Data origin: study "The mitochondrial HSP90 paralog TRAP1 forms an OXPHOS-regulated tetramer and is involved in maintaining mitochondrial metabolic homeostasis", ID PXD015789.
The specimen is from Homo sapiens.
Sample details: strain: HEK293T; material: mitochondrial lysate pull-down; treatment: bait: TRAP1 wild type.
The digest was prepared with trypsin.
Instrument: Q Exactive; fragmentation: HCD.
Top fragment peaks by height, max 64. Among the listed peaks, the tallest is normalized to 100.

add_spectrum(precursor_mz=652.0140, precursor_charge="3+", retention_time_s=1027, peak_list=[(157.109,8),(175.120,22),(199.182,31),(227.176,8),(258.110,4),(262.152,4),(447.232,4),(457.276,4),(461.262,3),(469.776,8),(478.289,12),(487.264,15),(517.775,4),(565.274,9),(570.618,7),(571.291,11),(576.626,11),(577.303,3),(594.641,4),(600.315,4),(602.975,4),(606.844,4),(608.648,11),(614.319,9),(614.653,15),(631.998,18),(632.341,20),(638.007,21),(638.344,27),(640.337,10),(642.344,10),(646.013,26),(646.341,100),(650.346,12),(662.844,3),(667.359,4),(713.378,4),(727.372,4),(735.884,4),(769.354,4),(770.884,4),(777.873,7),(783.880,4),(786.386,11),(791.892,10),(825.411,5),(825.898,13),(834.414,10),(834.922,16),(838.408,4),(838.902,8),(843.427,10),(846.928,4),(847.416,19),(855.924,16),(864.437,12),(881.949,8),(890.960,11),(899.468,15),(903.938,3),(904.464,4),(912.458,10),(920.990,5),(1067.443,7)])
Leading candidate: LLQEEEQERRRPQSR
Reliability: very high, 99%
Modifications: none; Error: +3.1 ppm; Bonds covered: 8 of 14; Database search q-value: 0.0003; Source protein: Insulin receptor substrate 4 (IRS4, O14654); Organism: Homo sapiens
Explained peaks:
mz,ion
175.120,y_1
262.152,y_2
487.264,y_4
478.289,y_7^2+
606.844,y_9^2+
735.884,y_11^2+
864.437,y_13^2+
576.626,y_13^3+
614.319,y_14^3+
227.176,b_2
157.109,y_1-H2O
469.776,y_7-NH3^2+
662.844,y_10-NH3^2+
727.372,y_11-NH3^2+
791.892,y_12-NH3^2+
855.924,y_13-NH3^2+
912.458,y_14-NH3^2+
881.949,b_14-NH3^2+
199.182,a_2
646.013,p-H2O^3+
646.341,p-NH3^3+
258.110,internal QE
614.653,y_14^3+ iso1